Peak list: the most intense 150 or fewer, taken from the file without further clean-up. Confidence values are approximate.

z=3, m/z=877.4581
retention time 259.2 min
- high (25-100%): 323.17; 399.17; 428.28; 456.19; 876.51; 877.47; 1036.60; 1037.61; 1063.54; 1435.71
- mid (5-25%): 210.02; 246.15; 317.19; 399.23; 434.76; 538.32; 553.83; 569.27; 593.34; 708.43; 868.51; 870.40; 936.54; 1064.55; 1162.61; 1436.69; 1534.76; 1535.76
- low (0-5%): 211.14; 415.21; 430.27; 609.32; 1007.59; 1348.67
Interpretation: LN[-17.0265]GMGLSDVLIVSDAVDQNLYLAAR, likely, 70%
Matched peaks: 246.15 y2+ | 317.19 y3+ | 430.27 y4+ | 593.34 y5+ | 1063.54 y9+ | 1162.61 y10+ | 1348.67 y12+ | 1435.71 y13+ | 1534.76 y14+ | 399.17 b4+ | 456.19 b5+ | 569.27 b6+ | 870.40 b9+ | 415.21 LSDV internal | 1064.55 y9+ isotope | 1535.76 y14+ isotope

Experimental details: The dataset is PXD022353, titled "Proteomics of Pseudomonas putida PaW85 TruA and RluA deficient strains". The sample was taken from Pseudomonas putida KT2440. Experimental condition: strain: PaW85 (KT2440 isogenic); material: whole cells; genotype: truA deletion; medium: M9 glucose + casamino acids; time: mid-log phase. enzyme=trypsin. MS/MS acquired on LTQ Orbitrap XL.